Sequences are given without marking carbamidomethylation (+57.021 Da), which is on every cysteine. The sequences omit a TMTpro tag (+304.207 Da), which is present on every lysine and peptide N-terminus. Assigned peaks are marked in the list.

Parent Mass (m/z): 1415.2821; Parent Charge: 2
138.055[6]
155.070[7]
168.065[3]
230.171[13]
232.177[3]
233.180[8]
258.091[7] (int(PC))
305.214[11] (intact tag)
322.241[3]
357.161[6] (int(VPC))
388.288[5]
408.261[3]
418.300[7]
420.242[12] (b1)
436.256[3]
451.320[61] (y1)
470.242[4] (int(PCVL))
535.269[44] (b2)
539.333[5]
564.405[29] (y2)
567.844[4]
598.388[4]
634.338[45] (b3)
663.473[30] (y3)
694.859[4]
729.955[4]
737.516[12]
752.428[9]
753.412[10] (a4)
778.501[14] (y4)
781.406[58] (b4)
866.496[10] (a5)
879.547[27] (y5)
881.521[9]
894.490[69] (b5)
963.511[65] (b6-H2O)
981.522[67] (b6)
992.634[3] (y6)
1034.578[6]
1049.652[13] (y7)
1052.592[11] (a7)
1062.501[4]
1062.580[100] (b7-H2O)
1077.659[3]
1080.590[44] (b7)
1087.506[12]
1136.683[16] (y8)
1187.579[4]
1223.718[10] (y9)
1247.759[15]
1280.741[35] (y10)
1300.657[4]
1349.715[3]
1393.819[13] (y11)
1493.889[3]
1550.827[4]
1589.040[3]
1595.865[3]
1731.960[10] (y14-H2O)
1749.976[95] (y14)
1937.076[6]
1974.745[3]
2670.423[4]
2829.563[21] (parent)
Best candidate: DDVFLSVPCVLGSSGITDVIK (0.99)
Elemental formula: C114[13C]14H211N25[15N]4O39S
Calculated monoisotopic mass: 2828.5491 Da
Share of listed intensity explained: 83%
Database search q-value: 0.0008
Source protein: L-lactate dehydrogenase (LOC103059439, A0A9F2R3X9)
Organism: Python bivittatus
Observed mass: 2828.550 Da
Order not shown by the fragments: P8-V10

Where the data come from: The biological source of the sample is Python bivittatus. Sample details: material: heart ventricle tissue; mixed: pooled feeding timepoints (TMT multiplex). For digestion, trypsin was used. Acquisition was done on Q Exactive HF-X. Fragment peaks have been charge-reduced to 1+ wherever their charge could be determined.